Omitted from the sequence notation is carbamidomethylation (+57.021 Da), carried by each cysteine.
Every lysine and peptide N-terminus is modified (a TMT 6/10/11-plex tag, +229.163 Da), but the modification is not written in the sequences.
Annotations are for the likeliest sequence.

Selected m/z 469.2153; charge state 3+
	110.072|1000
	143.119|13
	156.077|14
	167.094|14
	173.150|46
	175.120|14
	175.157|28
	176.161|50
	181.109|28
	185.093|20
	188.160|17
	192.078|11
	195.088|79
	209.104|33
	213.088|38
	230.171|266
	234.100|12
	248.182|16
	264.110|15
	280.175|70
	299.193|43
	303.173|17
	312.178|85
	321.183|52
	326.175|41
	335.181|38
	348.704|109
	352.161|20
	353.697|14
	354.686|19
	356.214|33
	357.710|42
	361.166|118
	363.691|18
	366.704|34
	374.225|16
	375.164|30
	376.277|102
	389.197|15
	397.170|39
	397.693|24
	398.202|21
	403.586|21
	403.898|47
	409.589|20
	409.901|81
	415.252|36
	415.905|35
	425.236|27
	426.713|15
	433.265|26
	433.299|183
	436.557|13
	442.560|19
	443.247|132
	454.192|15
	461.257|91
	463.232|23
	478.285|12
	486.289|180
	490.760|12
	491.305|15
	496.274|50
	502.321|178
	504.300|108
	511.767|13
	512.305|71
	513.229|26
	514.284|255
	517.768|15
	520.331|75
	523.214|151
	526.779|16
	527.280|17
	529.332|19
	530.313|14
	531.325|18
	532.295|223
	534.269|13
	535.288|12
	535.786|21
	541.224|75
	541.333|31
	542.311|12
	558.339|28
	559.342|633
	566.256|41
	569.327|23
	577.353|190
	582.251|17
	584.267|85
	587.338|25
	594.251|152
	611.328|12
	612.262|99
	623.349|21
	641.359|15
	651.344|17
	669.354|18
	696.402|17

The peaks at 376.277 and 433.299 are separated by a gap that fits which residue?
The observed gap, 57.022, agrees with the residue mass of glycine (G), 57.021.

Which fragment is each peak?
imm. H 110.07; internal HG-28 167.09; internal AH-28 181.11; internal HG 195.09; internal AH 209.10; intact tag 230.17; y4-98^2 280.18; b5-98^2 326.18; y5-98^2 348.70; b6-98^2 354.69; b2-98 356.21; b5^2 375.16; y1 376.28; b1 397.17; y5^2 397.69; y5^2 isotope 398.20; y2 433.30; precursor-98^3 436.56; b3-98 443.25; b2 454.19; y3-98 502.32; a3 513.23; b4-98 514.28; b3-18 523.21; b3 541.22; y4-98 559.34; a4 584.27; b4-18 594.25; b4 612.26; b5-98 651.34; y5-98 696.40

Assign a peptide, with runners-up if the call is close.
S(+79.97)GSAHGS(+79.97)GK
Posterior probability: 98%

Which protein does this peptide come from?
Transformer-2 protein homolog beta (Tra2b, P62996), residues 20 to 28.

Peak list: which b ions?
b1, b2, b3, b4 and b5.